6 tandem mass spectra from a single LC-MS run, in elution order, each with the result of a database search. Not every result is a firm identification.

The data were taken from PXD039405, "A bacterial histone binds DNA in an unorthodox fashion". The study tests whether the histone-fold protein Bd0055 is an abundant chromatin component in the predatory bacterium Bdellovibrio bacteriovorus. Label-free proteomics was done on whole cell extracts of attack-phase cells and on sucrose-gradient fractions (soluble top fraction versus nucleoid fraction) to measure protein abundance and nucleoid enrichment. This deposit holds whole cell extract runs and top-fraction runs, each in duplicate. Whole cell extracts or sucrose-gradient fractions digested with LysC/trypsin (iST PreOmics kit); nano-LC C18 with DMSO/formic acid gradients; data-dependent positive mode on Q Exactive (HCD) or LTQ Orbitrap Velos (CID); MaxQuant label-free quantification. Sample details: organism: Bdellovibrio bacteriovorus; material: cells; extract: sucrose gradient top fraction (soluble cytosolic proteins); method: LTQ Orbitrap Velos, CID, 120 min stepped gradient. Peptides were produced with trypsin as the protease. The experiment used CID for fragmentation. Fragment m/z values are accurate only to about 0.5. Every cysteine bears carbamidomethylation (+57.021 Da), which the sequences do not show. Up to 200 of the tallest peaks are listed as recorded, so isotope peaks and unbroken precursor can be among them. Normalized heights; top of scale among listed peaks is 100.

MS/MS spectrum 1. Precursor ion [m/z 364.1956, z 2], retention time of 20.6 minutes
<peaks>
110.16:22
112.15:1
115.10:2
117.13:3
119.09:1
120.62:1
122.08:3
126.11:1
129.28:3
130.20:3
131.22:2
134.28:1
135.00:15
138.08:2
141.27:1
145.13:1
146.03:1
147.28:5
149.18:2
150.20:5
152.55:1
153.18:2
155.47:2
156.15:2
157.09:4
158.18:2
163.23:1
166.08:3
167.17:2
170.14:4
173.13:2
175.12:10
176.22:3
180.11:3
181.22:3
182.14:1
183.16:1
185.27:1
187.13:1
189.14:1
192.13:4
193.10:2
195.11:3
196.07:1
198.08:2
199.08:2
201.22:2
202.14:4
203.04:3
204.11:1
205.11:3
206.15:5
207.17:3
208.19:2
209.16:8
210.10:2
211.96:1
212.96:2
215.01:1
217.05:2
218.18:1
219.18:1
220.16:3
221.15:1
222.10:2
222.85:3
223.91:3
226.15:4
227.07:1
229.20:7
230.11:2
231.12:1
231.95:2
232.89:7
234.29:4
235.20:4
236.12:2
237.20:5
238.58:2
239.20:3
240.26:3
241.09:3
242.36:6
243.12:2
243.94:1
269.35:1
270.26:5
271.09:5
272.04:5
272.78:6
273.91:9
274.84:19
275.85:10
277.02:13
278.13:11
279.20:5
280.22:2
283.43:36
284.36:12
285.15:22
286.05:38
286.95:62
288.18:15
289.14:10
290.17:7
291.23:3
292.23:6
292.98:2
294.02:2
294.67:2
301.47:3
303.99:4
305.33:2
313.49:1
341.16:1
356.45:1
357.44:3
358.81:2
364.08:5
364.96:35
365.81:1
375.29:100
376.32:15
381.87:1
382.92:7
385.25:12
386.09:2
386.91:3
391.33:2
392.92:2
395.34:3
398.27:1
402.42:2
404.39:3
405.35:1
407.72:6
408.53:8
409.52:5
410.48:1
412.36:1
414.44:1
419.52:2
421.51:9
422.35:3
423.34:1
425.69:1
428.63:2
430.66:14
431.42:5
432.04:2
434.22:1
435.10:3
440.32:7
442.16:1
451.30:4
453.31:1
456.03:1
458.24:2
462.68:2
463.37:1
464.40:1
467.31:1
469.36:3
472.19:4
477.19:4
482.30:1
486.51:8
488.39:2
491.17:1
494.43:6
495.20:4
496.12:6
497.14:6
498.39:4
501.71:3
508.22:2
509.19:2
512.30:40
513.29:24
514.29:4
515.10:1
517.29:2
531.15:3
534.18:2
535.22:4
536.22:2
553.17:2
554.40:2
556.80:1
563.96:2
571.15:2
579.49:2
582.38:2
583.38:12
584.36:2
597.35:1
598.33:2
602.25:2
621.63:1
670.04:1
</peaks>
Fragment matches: 110.16 imm H, 175.12 y1, 198.08 b3-H2O, 288.18 y2, 375.29 y3, 376.32 y3 iso1, 512.30 y4, 535.22 b6-H2O, 583.38 y5, 584.36 y5 iso1
Proposed peptide: GSAHSLR
Confidence: moderate
Also possible: -
Observed mass: 726.377 Da

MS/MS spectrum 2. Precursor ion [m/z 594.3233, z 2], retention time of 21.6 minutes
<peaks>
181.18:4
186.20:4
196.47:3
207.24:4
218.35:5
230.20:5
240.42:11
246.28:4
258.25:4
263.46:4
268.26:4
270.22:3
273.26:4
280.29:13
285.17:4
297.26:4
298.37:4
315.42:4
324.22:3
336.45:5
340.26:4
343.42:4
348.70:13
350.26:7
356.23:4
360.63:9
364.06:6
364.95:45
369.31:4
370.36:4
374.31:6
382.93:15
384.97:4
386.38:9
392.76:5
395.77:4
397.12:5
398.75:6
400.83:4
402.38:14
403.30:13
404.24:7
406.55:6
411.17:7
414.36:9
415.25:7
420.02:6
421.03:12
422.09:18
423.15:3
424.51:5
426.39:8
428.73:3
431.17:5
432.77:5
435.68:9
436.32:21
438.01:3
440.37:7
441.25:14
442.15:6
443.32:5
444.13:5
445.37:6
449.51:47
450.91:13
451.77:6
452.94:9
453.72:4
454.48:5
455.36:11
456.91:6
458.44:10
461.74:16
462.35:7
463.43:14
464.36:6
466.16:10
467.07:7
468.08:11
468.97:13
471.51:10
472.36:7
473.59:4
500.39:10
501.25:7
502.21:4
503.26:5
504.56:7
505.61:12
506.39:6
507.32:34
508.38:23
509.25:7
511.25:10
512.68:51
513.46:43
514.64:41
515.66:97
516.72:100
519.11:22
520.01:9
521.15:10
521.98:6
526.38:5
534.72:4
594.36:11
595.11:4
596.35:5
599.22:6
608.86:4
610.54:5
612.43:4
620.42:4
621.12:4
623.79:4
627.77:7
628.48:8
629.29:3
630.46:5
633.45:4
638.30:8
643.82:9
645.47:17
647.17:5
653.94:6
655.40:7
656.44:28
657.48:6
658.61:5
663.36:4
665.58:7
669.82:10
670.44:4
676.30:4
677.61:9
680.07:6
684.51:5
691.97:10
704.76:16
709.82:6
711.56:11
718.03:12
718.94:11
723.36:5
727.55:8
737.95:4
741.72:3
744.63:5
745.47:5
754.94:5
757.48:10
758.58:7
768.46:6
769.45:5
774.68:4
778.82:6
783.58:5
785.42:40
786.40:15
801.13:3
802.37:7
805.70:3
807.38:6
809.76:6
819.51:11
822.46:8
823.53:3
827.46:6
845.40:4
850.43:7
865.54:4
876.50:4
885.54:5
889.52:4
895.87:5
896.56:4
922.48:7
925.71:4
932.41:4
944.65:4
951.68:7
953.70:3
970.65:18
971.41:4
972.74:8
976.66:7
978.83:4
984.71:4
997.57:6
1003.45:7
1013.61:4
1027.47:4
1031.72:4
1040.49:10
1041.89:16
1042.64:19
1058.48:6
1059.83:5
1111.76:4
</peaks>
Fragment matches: none made
Proposed peptide: no reliable match
Observed mass: 1186.632 Da

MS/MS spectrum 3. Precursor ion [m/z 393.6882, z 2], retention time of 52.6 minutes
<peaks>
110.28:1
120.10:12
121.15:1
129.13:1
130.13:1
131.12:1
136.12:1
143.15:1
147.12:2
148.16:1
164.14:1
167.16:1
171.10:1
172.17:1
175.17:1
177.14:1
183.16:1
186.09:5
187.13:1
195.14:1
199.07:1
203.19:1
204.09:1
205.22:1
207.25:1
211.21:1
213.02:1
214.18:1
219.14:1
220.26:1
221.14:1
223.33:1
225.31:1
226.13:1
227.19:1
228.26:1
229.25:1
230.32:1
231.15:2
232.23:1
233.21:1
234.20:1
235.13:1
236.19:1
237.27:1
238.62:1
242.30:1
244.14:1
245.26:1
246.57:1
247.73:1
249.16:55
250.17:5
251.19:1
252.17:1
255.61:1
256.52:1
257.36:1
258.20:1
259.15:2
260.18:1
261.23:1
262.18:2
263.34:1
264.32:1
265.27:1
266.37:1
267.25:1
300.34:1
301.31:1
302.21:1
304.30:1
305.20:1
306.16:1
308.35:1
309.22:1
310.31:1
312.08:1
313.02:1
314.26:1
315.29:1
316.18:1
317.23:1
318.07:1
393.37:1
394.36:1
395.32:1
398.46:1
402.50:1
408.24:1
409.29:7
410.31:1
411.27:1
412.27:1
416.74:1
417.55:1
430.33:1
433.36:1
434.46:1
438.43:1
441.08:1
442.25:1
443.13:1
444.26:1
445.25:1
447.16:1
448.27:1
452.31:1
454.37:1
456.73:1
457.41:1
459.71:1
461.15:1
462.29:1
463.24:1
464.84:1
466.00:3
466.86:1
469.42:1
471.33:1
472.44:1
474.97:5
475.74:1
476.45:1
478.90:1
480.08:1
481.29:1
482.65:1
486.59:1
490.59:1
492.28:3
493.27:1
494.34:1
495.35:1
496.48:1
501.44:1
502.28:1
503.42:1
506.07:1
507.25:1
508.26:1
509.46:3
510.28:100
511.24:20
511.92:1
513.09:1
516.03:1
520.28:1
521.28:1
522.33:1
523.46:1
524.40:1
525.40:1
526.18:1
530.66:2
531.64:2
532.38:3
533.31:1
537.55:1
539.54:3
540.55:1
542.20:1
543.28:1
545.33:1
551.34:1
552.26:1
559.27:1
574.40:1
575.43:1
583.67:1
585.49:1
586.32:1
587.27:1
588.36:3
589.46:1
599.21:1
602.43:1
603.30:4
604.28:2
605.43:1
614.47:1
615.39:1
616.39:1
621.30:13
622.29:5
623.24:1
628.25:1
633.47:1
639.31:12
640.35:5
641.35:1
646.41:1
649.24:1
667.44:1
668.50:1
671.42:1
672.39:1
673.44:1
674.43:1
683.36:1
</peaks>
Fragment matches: none made
Proposed peptide: no peptide assigned
Observed mass: 785.362 Da

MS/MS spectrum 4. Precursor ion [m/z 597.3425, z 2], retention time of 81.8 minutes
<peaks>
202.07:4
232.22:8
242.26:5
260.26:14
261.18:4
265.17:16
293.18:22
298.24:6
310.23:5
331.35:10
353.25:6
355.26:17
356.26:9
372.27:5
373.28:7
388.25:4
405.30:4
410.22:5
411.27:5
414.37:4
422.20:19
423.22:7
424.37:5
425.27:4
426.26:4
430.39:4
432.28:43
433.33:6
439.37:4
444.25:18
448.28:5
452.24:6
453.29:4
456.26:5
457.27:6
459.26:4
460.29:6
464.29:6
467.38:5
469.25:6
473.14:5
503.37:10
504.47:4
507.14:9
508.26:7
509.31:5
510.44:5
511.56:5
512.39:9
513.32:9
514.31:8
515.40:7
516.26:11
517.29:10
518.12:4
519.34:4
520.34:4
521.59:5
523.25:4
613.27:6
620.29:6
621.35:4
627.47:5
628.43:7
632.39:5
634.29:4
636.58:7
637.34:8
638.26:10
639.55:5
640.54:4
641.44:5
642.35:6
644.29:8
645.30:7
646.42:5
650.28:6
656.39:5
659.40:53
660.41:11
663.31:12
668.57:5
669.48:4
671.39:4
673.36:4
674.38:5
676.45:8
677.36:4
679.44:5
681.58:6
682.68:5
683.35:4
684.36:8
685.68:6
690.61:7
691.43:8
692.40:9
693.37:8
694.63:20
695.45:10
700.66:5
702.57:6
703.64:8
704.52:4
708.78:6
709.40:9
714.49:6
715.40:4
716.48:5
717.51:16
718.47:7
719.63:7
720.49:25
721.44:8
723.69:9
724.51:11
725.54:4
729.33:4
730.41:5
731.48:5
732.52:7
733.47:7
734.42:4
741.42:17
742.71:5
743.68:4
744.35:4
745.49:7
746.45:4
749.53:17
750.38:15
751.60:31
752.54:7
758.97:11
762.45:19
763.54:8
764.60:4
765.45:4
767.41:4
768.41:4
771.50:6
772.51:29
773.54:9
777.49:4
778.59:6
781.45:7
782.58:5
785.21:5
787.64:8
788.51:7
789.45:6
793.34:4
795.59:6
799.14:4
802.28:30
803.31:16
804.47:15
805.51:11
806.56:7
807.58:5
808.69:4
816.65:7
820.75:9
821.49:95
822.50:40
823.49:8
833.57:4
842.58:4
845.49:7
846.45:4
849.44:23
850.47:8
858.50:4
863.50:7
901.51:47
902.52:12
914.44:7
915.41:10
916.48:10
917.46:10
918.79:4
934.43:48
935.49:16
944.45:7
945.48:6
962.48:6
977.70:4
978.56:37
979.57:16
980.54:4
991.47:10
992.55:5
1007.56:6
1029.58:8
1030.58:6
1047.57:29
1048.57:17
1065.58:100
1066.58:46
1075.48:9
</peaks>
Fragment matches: 260.26 y2, 355.26 y3-H2O, 373.28 y3, 444.25 y4, 620.29 b5-NH3, 637.34 b5, 720.49 y6, 721.44 y6 iso1, 821.49 b7, 822.50 b7 iso1, 849.44 y7, 850.47 y7 iso1, 934.43 b8, 935.49 b8 iso1, 978.56 y8, 979.57 y8 iso1, 1029.58 b9-H2O, 1047.57 b9, 1065.58 y9, 1066.58 y9 iso1
Proposed peptide: KSEEYLAILK
Confidence: very high
Also possible: -
Calculated mass: 1192.6703 Da; Precursor error: +0.1 ppm; Intensity explained: 28%; Observed mass: 1192.670 Da

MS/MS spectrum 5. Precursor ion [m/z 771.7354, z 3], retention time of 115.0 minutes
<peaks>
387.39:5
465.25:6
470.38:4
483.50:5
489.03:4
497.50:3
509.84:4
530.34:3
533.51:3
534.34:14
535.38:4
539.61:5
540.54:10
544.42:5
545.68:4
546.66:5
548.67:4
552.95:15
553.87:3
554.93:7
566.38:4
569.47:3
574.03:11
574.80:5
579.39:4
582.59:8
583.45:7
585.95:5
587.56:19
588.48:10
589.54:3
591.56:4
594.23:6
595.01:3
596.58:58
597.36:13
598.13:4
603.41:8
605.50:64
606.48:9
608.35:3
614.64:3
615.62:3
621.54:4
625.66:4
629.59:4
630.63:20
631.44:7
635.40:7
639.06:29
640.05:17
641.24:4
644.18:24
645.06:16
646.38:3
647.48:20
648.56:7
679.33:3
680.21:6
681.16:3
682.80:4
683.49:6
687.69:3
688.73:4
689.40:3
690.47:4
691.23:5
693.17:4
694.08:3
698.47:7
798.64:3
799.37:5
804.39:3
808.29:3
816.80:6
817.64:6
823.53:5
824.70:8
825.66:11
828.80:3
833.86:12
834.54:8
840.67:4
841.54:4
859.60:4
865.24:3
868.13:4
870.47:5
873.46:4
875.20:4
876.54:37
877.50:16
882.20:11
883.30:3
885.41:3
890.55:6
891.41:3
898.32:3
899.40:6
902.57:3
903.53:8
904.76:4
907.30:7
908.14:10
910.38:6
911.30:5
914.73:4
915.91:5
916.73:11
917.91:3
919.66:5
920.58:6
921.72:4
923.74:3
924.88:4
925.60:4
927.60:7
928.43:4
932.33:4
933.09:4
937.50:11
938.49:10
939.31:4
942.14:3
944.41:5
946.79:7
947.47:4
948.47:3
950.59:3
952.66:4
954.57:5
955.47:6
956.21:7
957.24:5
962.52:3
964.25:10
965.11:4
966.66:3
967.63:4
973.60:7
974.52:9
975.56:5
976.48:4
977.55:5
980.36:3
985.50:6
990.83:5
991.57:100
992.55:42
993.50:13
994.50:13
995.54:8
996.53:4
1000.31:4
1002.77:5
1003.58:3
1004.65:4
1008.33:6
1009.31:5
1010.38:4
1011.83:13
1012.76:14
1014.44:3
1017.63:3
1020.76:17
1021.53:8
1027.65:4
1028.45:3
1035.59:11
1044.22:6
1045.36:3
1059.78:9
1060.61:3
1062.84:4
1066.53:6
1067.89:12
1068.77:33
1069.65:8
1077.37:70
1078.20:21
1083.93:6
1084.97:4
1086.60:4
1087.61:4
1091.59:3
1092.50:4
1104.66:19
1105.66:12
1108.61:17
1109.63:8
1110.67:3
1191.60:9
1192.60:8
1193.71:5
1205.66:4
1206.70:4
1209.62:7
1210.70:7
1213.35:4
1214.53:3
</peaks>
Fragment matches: none made
Proposed peptide: unidentified
Observed mass: 2312.184 Da

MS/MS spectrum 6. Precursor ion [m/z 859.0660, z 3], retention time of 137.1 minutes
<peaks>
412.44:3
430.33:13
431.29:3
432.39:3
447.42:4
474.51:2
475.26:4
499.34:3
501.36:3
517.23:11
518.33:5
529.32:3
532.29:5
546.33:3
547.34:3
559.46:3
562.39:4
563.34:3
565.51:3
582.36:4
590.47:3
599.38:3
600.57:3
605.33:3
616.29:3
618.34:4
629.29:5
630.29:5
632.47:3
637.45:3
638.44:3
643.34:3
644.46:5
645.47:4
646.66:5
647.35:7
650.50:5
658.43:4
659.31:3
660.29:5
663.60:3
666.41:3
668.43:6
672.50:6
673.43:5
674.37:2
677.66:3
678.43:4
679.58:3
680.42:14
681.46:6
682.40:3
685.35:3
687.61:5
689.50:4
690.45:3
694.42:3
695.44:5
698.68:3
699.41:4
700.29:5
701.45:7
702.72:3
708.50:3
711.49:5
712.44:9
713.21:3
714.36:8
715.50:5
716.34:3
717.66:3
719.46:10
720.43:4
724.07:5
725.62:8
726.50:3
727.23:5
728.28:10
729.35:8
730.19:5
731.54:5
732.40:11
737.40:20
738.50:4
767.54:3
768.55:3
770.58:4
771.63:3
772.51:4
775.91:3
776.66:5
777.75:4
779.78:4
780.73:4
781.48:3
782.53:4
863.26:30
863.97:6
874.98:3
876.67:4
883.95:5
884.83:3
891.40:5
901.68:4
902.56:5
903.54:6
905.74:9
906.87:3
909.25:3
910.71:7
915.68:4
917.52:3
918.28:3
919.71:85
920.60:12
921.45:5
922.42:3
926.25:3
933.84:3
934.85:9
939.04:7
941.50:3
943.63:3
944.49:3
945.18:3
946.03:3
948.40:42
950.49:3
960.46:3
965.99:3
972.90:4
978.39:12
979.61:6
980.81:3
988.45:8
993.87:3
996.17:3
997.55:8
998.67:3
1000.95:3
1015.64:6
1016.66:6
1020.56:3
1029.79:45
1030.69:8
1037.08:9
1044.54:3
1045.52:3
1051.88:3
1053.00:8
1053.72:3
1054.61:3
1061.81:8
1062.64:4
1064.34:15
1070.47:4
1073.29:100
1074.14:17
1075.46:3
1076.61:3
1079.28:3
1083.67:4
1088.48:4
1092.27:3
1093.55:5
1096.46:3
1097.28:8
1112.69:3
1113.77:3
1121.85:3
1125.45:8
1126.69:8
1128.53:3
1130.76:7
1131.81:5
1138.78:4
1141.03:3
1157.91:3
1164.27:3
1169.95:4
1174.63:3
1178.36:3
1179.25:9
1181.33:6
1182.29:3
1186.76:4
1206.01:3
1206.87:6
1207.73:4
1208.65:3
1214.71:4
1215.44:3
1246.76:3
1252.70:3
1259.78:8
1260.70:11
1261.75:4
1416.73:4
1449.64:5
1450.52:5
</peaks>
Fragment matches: none made
Proposed peptide: unassigned
Observed mass: 2574.176 Da